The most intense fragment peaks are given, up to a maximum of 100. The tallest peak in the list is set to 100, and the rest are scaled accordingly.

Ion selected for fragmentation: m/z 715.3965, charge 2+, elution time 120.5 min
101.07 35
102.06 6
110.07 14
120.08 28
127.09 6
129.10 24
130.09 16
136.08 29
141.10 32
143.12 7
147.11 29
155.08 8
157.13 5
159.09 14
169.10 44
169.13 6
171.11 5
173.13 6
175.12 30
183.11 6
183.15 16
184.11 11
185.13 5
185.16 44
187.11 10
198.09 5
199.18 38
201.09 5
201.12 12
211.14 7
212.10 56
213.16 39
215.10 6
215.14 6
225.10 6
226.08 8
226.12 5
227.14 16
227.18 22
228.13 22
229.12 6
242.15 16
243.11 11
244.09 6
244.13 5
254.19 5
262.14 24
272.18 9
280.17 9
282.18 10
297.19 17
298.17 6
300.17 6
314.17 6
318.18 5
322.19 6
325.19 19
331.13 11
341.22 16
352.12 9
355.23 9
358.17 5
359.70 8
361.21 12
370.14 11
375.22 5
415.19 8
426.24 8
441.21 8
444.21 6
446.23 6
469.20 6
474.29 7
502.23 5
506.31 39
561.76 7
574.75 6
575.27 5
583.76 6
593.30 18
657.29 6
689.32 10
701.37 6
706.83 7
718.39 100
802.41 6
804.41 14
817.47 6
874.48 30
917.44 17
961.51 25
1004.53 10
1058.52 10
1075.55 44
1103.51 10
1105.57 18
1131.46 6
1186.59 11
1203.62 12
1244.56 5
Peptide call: ILQNSGVPDALFR (prob. 99%)
Modified residues: none | Elemental formula: C64H104N18O19 | Monoisotopic mass: 1428.7725 Da | Matched intensity: 34% | Bond coverage: 8 of 12 | Protein: Aspartyl/asparaginy/proline hydroxylase domain-containing protein (CELE_K09A9.6, A8WHT8) | Position in protein: 566-578 | Measured neutral mass: 1428.778 Da | Residues the ladder does not order: G6-V7, P8-D9, A10-L11
Marked peaks: 718.39 y6 | 1075.55 y10 | 506.31 y4 | 199.18 a2 | 101.07 imm. Q | 874.48 y8 | 175.12 y1 | 120.08 imm. F | 961.51 y9 | 227.18 b2 | 593.30 y11-H2O++ | 1203.62 y11 | 1186.59 y11-NH3 | 1058.52 y10-NH3 | 355.23 b3 | 359.70 y6++ | 322.19 y2 | 701.37 y6-NH3 | 226.12 int. SGV-H2O | 358.17 int. NSGV | 244.13 int. SGV

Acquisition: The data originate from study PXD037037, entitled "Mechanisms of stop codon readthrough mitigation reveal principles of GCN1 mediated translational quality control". Species in the dataset: Caenorhabditis elegans and Homo sapiens. Peptides were produced with trypsin as the protease. The instrument in this experiment was Q Exactive HF; ions were fragmented by HCD.